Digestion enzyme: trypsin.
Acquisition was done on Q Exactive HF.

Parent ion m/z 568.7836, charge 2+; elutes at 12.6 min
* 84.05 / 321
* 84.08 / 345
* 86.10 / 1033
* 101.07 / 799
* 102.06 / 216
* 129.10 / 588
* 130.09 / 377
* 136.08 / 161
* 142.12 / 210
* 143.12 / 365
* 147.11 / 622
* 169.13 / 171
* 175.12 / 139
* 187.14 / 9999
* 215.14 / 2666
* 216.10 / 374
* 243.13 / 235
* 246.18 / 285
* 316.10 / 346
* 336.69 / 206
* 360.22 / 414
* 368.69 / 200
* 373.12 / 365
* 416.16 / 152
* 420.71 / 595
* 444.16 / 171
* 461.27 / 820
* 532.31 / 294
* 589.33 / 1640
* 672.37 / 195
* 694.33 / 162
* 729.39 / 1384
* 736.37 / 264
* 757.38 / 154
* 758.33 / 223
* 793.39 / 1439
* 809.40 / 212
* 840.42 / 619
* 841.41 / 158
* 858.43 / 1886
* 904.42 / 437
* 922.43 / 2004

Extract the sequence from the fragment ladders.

Precursor record: m/z 568.7836 | charge 2+ | neutral mass 1135.553 Da.

y ladder (C-terminus first), start = water + proton (19.018):
y1 147.11: +128.09 = K
y2 246.18: +99.07 = V
y3 360.22: +114.04 = N
y4 461.27: +101.05 = T
y5 532.31: +71.04 = A
y6 589.33: +57.02 = G
y7 736.37: +147.04 = M(+15.99)
y8 793.39: +57.02 = G
y9 922.43: +129.04 = E
Intact peptide (MH+) less the final y ion: 214.13 = a gap consistent with L/I + T

So far the sequence reads (214.13 Da)EGM[Oxidation]GATNVK, with masses in place of the unread parts.

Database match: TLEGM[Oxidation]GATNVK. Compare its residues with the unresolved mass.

214.13 = TL (calculated 214.132)
Peptide mass: 1135.554 Da (calculated).

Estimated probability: 0.99
Marked peaks: 147.11 [y1], 246.18 [y2], 360.22 [y3], 461.27 [y4], 532.31 [y5], 589.33 [y6], 736.37 [y7], 368.69 [y7^2], 793.39 [y8], 922.43 [y9], 215.14 [b2], 129.10 [y1-18], 130.09 [y1-17], 672.37 [y7-64], 336.69 [y7-64^2], 729.39 [y8-64], 858.43 [y9-64], 904.42 [y9-18], 187.14 [a2], 216.10 [int TN], 243.13 [int LE], 84.05 [imm. E-18], 84.08 [imm. K-17], 86.10 [imm. L/I], 102.06 [imm. E]